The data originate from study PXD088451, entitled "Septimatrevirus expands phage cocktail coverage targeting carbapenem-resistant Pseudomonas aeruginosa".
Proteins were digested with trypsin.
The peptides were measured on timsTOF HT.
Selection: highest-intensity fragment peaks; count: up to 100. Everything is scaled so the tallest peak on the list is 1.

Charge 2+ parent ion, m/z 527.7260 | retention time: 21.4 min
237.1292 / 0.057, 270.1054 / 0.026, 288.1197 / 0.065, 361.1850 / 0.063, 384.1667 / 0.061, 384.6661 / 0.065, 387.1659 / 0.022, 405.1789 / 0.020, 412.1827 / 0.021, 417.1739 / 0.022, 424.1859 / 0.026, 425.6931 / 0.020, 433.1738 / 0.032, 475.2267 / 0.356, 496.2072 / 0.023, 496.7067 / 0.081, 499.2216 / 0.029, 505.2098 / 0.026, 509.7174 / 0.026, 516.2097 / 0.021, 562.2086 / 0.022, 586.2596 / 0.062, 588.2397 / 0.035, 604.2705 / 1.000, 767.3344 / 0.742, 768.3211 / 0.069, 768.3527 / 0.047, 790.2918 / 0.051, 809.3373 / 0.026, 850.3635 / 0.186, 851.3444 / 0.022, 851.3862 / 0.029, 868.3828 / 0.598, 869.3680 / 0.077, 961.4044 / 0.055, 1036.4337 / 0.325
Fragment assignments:
361.1850 → y3
475.2267 → y4
604.2705 → y5
767.3344 → y6
384.1667 → y6 2+
868.3828 → y7
499.2216 → y8 2+
288.1197 → b3
586.2596 → y5-H2O
850.3635 → y7-H2O
425.6931 → y7-H2O 2+
433.1738 → b4-H2O
Match: GETYENDAR
Match confidence: 0.99
Alternative assignments: none found
Chemical formula: C42H63N13O19; Calculated mass: 1053.4363 Da; Precursor mass error: +1.1 ppm; Share of listed intensity explained: 73%; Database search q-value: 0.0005; Neutral mass: 1053.437 Da